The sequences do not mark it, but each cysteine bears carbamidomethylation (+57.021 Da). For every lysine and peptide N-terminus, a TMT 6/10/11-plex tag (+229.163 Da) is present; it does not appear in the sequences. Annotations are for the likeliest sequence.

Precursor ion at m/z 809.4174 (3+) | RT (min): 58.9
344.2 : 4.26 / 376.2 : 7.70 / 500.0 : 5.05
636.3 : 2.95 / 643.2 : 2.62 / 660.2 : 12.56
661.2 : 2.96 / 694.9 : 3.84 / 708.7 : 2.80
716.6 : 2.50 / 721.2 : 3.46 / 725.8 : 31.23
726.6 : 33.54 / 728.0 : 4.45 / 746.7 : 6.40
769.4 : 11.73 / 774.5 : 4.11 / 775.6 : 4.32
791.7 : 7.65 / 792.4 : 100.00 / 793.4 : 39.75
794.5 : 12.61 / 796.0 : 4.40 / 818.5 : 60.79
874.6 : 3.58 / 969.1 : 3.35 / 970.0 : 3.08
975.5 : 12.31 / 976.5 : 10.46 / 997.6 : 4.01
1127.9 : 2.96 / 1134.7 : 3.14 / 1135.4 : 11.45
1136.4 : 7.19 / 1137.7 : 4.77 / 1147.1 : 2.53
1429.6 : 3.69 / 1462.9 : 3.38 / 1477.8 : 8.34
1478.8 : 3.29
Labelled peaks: 344.2 (b1); 376.2 (y1); 660.2 (b3-NH3); 661.2 (b3-NH3+i); 725.8 (y10(2+)); 726.6 (b10(2+)); 769.4 (y11(2+)); 774.5 (b4-H2O); 792.4 (b4); 793.4 (b4+i); 874.6 (y5); 975.5 (y6)
Top hit: NFWDPSPQLDTQQEIK and a sodium ion in place of a proton (+21.982 Da), position not fixed by the fragments
Certainty: high
Source protein: WD repeat-containing protein 41 (WDR41, Q9HAD4) | Protein positions: 261-276 | Neutral mass: 2425.230 Da

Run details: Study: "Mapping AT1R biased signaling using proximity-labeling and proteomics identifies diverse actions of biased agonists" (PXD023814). Species of origin: Homo sapiens. The sample: material: cells (streptavidin-enriched proximity-labeled proteins); genotype: doxycycline-inducible AT1R-APEX overexpression; extract: biotin-streptavidin enrichment; method: TMT multiplexed labeling, Orbitrap. Protease for the digest: trypsin. Method used for fragmentation: CID. Fragment tolerance: 0.5 m/z.